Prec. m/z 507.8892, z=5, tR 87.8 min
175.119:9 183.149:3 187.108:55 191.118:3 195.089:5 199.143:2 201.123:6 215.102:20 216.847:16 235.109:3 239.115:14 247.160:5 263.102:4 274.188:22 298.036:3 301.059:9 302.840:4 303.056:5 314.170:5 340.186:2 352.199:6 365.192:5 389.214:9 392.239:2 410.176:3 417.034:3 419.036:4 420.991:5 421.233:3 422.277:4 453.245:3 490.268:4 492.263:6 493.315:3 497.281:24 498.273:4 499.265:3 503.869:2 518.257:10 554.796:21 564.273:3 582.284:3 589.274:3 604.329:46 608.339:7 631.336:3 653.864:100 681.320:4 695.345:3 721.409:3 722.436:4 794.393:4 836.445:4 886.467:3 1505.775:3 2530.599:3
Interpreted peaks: y1 175.12; y2 274.19; b3 365.19; y3 389.21; y10³⁺ 421.23; y4 518.26; y10²⁺ 631.34; y5 681.32; y6 794.39
Call: INHIVLKDLLDPIKELYEDVR
Reliability: 90%
Calculated monoisotopic mass: 2534.4108 Da; Error: -0.5 ppm; Matched intensity: 13%; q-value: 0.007; Protein: E3 ubiquitin-protein ligase MYCBP2 (Mycbp2, Q7TPH6); Taxon: Mus musculus; Measured neutral mass: 2534.410 Da

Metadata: The sample material stems from Mus musculus. The study asks which proteins bind ARAF in NRAS-mutated mouse melanoma cells. Endogenous ARAF was immunoprecipitated from ARAF-only cells (BRAF and CRAF double knockout, 5 replicates) and from control cells with shRNA knockdown of ARAF (4 replicates). The immune complexes were compared by label-free quantitative LC-MS/MS. Conditions of this sample: strain: NRAS-mutated mouse melanoma cells; material: cultured melanoma cells; medium: HAM F-12 with 10% fetal bovine serum; extract: anti-ARAF immunoprecipitation, on-bead tryptic digest. Digestion protease: trypsin. The mass spectrometer used was Q Exactive HF-X, with HCD as the fragmentation method.